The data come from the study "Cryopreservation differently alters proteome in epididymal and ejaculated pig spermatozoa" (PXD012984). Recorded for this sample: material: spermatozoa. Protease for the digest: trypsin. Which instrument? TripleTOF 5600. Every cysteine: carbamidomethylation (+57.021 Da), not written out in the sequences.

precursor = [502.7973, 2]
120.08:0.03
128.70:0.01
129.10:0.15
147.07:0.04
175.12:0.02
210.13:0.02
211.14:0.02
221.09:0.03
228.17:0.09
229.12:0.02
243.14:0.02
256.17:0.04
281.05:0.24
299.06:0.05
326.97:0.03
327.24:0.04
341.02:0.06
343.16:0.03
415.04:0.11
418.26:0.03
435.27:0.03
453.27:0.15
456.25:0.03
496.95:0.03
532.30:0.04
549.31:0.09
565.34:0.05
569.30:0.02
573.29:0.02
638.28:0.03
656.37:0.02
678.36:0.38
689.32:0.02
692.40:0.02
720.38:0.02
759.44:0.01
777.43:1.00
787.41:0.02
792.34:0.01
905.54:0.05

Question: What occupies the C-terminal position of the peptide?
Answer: Arginine, written R.

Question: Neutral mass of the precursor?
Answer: 1003.580 Da, from (m/z − 1.00728) × 2.

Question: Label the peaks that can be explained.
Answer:
* 175.12 = y1
* 435.27 = y3
* 549.31 = y4
* 678.36 = y5
* 777.43 = y6
* 453.27 = y7²⁺
* 228.17 = b2
* 327.24 = b3
* 211.14 = b2-NH3
* 229.12 = internal VE
* 343.16 = internal VEN
* 456.25 = internal VENL
* 120.08 = F immonium

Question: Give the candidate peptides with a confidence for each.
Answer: {"VKVENLFR": "very high"}

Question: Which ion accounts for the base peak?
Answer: m/z 777.43 corresponds to y6, i.e. the last 6 residues (VENLFR), charge 1+.

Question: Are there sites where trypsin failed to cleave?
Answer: 1 found, after K2.

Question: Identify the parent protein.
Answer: Polycystin family receptor for egg jelly (A0A8D0Z542), residues 1315 to 1322; number of other genes with the same peptide: 8.

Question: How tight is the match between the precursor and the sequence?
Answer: The theoretical value, m/z 502.7980, yields a relative error of -1.4 ppm.